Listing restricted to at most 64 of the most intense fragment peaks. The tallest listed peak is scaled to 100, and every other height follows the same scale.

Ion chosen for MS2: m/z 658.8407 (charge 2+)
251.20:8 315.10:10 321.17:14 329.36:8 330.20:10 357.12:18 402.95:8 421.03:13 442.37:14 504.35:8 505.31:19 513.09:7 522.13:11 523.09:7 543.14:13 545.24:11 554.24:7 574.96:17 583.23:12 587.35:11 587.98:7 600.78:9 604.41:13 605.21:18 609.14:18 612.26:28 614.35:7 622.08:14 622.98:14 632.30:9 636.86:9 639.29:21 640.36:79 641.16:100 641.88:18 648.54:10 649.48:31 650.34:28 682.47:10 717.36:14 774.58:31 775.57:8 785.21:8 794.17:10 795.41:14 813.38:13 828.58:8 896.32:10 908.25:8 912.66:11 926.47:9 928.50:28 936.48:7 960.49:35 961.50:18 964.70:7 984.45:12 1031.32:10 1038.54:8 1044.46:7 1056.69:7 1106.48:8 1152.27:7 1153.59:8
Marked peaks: 505.31 = y4, 604.41 = y5, 717.36 = y6, 774.58 = y7, 960.49 = y8, 357.12 = b6, 543.14 = b7, 984.45 = b12, 315.10 = y2-H2O, 587.35 = y5-NH3, 649.48 = prec-H2O²⁺, 775.57 = y7 13C, 961.50 = y8 13C
Proposed peptide: GGGGGAWGIVTAWK, 0.99
Molecular formula: C61H89N17O16
Precursor mass error: -0.4 ppm
Intensity explained: 24%
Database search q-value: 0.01
Source protein: FAD-binding PCMH-type domain-containing protein (KP509_01G101000, A0A8T2VME2)
Residues: 222-235
Measured neutral mass: 1315.667 Da
Order not shown by the fragments: G1-A6, T11-A12, W13-K14

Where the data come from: In terms of species, the sample is from Ceratopteris richardii. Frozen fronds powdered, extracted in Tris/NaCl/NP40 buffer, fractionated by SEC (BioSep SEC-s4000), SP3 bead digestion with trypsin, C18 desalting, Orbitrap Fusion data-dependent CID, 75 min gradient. The sample: run type: fraction series; material: frond extract; extract: native extract, size exclusion chromatography. Digestion of the proteins employed trypsin. Tandem mass spectra were obtained on Orbitrap Fusion. Fragment masses are of low resolution, good to about 0.5 m/z.